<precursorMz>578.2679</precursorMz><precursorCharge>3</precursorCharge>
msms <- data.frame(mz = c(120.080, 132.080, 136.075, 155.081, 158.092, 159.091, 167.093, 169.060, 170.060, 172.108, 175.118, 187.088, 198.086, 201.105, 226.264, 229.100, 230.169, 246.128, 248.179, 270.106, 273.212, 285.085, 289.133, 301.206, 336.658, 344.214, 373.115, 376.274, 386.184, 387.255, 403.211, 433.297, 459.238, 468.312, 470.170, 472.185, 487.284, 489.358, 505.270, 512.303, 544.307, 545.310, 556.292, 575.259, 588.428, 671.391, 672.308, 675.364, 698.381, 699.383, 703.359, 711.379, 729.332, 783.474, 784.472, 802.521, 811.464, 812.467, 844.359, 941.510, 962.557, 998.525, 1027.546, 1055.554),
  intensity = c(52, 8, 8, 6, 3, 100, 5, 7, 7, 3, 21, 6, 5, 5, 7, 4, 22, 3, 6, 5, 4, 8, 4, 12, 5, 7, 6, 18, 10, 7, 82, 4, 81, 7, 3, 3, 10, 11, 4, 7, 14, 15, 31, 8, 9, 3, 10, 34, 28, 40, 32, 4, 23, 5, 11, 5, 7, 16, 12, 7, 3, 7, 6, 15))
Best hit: (+229.16)-GGDPFWDGPGDPMR (0.99)
Modified residues: a TMT 6/10/11-plex tag on the N-terminus; Molecular formula: C74[13C]4H110N19[15N]O23S; Calculated monoisotopic mass: 1731.7878 Da; Precursor mass error: -3.4 ppm; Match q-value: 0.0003; Measured neutral mass: 1731.782 Da; Stretches of unproven order: G1-G2, G10-D11, P12-M13
Peak assignments: 159.09 = immonium W, 403.21 = y3, 459.24 = b3, 120.08 = immonium F, 675.36 = a5, 703.36 = b5, 556.29 = b4, 729.33 = y7, 230.17 = cleaved tag, 175.12 = y1, 844.36 = y8, 386.18 = y3-NH3, 672.31 = y6, 575.26 = y5, 344.21 = b2, 155.08 = int. GP, 201.11 = int. PM-CO, 336.66 = y6++, 270.11 = int. GDP, 229.10 = int. PM, 289.13 = y2-NH3, 158.09 = y1-NH3

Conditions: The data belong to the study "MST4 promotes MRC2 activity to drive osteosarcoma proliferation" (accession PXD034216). Species sampled: Homo sapiens. Sample conditions: strain: SaOS-2; material: osteosarcoma cells; tmt mix: MST4 overexpression and empty vector control, three replicates each. Proteolysis was carried out with trypsin. Run on Orbitrap Fusion, fragmented with HCD.